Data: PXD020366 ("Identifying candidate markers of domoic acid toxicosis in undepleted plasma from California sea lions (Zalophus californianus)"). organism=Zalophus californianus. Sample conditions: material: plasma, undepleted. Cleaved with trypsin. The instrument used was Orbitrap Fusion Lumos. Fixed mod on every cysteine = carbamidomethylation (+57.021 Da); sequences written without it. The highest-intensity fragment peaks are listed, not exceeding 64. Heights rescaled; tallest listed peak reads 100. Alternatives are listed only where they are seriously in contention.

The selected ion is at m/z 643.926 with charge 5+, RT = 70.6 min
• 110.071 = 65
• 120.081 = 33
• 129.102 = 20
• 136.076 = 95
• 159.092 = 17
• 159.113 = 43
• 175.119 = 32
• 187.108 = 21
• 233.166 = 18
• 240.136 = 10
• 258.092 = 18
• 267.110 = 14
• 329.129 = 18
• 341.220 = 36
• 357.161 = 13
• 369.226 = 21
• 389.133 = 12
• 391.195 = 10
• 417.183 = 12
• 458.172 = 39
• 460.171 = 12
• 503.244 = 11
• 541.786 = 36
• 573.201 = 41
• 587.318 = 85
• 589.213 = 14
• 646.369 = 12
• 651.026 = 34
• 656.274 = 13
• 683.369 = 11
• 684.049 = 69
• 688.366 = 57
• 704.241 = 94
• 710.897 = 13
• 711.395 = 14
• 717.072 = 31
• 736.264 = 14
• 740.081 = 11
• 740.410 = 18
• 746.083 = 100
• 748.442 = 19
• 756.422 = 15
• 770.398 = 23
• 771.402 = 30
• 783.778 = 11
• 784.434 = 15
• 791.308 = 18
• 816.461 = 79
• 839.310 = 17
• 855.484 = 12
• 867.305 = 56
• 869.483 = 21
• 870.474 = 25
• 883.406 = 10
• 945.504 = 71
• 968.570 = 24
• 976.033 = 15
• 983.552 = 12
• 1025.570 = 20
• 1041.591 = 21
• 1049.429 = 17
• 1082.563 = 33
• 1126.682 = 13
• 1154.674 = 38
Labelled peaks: 175.12: y1 +R | 391.20: y3 +SE | 587.32: y5 +PV | 688.37: y6 +T | 816.46: y7 +K | 945.50: y8 +E | 1082.56: y9 +H | 541.79: y9^2 | 976.03: y16^2 | 651.03: y16^3 | 1025.57: y17^2 +V | 684.05: y17^3 | 717.07: y18^3 +V | 746.08: y19^3 +S | 783.78: y20^3 +L | 389.13: b3 +MPC | 460.17: b4 +A | 589.21: b5 +E | 704.24: b6 +D | 867.31: b7 +Y | 839.31: a7 | 159.11: int. SV-CO | 187.11: int. SV | 258.09: int. PC | 267.11: int. HE | 329.13: int. PCA | 458.17: int. PCAE | 573.20: int. PCAED | 736.26: int. PCAEDY | 110.07: Imm-H | 136.08: Imm-Y
Possible peptides:
  MPCAEDYLSVVLNRLCVLHEKTPVSER: very high
PTMs: only the fixed ones | Molecular formula: C138H227N39O43S3 | Theoretical neutral mass: 3214.5937 Da | Matched intensity: 68% | Cleavages seen: 16 of 26 | Taxon: Zalophus californianus | Observed mass: 3214.594 Da